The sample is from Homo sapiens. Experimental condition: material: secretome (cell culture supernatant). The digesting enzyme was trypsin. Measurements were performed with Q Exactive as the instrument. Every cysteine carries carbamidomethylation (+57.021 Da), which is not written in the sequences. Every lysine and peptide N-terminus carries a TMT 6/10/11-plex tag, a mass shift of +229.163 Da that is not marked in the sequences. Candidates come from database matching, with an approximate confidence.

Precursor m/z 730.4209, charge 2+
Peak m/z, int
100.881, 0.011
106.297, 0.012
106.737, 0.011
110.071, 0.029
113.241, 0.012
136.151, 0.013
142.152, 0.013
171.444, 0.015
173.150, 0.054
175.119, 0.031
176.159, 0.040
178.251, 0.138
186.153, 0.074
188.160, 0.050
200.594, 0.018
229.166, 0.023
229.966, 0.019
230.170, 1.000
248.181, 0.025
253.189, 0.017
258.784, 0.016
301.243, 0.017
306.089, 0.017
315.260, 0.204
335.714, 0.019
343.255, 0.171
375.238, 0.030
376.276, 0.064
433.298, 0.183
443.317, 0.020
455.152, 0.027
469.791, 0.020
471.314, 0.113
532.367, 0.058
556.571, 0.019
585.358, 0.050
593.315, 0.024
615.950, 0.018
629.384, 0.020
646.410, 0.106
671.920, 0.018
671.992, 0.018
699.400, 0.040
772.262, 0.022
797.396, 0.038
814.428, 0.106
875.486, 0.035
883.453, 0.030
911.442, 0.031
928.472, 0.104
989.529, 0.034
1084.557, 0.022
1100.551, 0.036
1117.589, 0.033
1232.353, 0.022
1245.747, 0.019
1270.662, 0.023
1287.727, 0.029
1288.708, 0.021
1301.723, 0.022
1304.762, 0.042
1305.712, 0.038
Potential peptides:
- IQNNDNVGK: good, 90%
Modifications: only the fixed ones | Molecular formula: C56[13C]8H108N16[15N]2O20 | Calculated monoisotopic mass: 1458.8196 Da | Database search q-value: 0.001 | From protein: Serine/arginine-rich splicing factor 4 (SRSF4, Q08170) | Position in protein: 277-285 | Residues whose order the peaks leave open: none
Annotation: whole tag 230.17, a(1) 315.26, b(1) 343.26, y(1) 376.28, y(2) 433.30, a(2) 443.32, b(2) 471.31, y(3) 532.37, b(3) 585.36, y(4)-NH3 629.38, y(4) 646.41, b(4) 699.40, b(5)-NH3 797.40, b(5) 814.43, y(6) 875.49, b(6)-NH3 911.44, b(6) 928.47, y(7) 989.53, b(8) 1084.56, y(8)-NH3 1100.55, y(8) 1117.59